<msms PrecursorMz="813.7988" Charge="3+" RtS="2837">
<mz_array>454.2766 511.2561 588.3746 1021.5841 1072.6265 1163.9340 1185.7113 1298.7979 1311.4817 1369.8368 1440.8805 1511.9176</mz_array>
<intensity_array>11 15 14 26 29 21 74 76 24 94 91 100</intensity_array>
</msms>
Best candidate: AQSIATVEQAAALIEELLLEKAK
How sure: fairly confident, 90%
Modifications: none; Theoretical neutral mass: 2438.3632 Da; Precursor error: +4.7 ppm; Backbone bonds with an ion: 7 of 22; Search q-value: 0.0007; Neutral mass: 2438.375 Da
Fragment annotation:
588.3746 → y5
1072.6265 → y9
1185.7113 → y10
1298.7979 → y11
1369.8368 → y12
1440.8805 → y13
1511.9176 → y14

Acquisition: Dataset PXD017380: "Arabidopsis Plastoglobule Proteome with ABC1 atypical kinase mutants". organism=Arabidopsis thaliana. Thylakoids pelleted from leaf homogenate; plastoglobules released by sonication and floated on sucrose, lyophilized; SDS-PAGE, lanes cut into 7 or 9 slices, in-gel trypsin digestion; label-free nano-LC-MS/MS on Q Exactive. Conditions of this sample: strain: Col-0; time: 2.5 weeks growth; medium: soil, 16 hour photoperiod. Protein digestion was performed with trypsin. Acquisition instrument: Q Exactive.